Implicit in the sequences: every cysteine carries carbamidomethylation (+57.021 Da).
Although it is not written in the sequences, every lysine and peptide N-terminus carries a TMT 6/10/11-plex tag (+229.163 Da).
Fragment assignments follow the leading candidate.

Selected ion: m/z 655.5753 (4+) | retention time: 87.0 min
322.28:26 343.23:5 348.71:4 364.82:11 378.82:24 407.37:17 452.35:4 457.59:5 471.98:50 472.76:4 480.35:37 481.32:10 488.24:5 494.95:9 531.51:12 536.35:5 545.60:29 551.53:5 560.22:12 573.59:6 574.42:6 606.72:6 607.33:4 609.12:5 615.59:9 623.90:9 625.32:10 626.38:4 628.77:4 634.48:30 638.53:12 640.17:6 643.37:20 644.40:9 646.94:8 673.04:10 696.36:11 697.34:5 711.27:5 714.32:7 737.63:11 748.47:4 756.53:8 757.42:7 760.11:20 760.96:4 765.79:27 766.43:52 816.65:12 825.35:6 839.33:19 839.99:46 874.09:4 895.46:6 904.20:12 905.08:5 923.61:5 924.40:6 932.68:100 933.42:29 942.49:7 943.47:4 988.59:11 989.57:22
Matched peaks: 488.24 -> y4; 625.32 -> y5; 696.36 -> y6; 825.35 -> y7; 988.59 -> y8; 494.95 -> y8++; 615.59 -> y10++; 673.04 -> y11++; 737.63 -> y12++; 765.79 -> y13++; 839.33 -> y14++; 560.22 -> y14+++; 904.20 -> y15++; 932.68 -> y16++; 480.35 -> b2; 643.37 -> b3; 322.28 -> b3++; 756.53 -> b4; 378.82 -> b4++; 407.37 -> b5++; 942.49 -> b6; 471.98 -> b6++; 545.60 -> b7++; 638.53 -> b9++; 760.11 -> b11++; 816.65 -> b12++; 452.35 -> a2; 481.32 -> b2 13C; 626.38 -> y5 13C; 644.40 -> b3 13C; 697.34 -> y6 13C; 943.47 -> b6 13C
ID: LHYLGEFGEDQIYEAHQQGR (0.99)
Modified residues: only the fixed ones | Formula: C114[13C]4H172N31[15N]O36 | Bonds covered: 15 of 19 | From protein: Marginal zone B- and B1-cell-specific protein (MZB1, Q8WU39) | Specificity: one end was not made by the enzyme

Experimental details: The sample comes from Homo sapiens. Recorded for this sample: run type: fraction series; strain: Jurkat; material: cells; health: T-cell acute lymphoblastic leukemia cell line; time: 4 hours; tmt channels: vehicle (DMSO) x3, ALV1 1 µM, ALV2 1 µM; fraction: 6. Protease used: trypsin. How were the spectra acquired? On Orbitrap Fusion Lumos, using CID. MS2 resolution: low (0.5 m/z tolerance).